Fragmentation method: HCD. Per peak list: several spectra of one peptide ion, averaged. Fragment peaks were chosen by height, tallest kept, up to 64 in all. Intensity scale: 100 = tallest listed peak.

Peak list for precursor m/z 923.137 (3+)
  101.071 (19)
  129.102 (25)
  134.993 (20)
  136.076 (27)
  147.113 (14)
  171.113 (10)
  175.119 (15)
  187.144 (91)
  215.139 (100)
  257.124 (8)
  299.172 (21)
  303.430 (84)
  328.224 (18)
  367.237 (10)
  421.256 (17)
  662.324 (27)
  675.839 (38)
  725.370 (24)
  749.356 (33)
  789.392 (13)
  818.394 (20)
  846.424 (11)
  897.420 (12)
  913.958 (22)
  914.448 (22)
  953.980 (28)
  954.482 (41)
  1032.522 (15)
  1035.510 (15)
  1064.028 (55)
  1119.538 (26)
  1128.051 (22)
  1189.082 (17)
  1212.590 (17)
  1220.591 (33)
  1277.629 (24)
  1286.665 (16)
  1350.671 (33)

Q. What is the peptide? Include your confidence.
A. TLLGQQGYGTLADVPEKVDM[Oxidation]VDVFR
Probability correct: 99%

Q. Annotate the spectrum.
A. y1 175.119, y3 421.256, y7 897.420, y11 1350.671, y11++ 675.839, y12++ 725.370, y14++ 818.394, y17++ 953.980, y18++ 1035.510, y19++ 1064.028, y20++ 1128.051, y22++ 1220.591, b2 215.139, b3 328.224, y11-CH4SO 1286.665, y20-NH3++ 1119.538, b4-H2O 367.237, a2 187.144, internal-LG 171.113, internal-QQ 257.124, internal-LGQ 299.172, imm(Q) 101.071, imm(Y) 136.076, y17++ 13C 954.482

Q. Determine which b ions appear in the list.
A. b2 and b3.

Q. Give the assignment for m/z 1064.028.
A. m/z 1064.028 is labelled y19++, which refers to the last 19 residues (GYGTLADVPEKVDMVDVFR), charge 2+.

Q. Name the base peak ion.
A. m/z 215.139, ion b2, the first 2 residues (TL), charge 1+.